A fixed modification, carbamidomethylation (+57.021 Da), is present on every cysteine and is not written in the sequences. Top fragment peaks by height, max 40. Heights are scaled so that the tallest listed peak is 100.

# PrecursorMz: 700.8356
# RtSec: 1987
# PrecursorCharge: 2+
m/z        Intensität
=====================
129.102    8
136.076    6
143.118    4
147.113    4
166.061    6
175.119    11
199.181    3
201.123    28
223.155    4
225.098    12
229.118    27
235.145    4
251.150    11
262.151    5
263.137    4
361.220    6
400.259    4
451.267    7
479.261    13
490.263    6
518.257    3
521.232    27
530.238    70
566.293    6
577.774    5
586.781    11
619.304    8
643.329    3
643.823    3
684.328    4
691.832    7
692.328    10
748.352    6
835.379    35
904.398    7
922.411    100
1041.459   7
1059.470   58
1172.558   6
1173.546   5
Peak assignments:
175.12: y1
262.15: y2
361.22: y3
490.26: y4
619.30: y5
748.35: y6
835.38: y7
922.41: y8
1059.47: y9
530.24: y9^2
1172.56: y10
586.78: y10^2
643.33: y11^2
229.12: b2
479.26: b4
566.29: b5
904.40: y8-18
1041.46: y9-18
521.23: y9-18^2
577.77: y10-18^2
201.12: a2
451.27: a4
691.83: precursor-18^2
692.33: precursor-17^2
223.16: int IH-28
225.10: int HS
251.15: int IH
Best hit: DLIHSSEEEVSR
Probability correct: 0.99
Modifications: none | Elemental formula: C57H93N17O24 | Calculated mass: 1399.6579 Da | Error: -0.9 ppm | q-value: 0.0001 | Precursor neutral mass: 1399.657 Da

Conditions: Enzyme used for proteolysis: trypsin. Mass spectrometer Orbitrap Exploris 480, fragmentation HCD.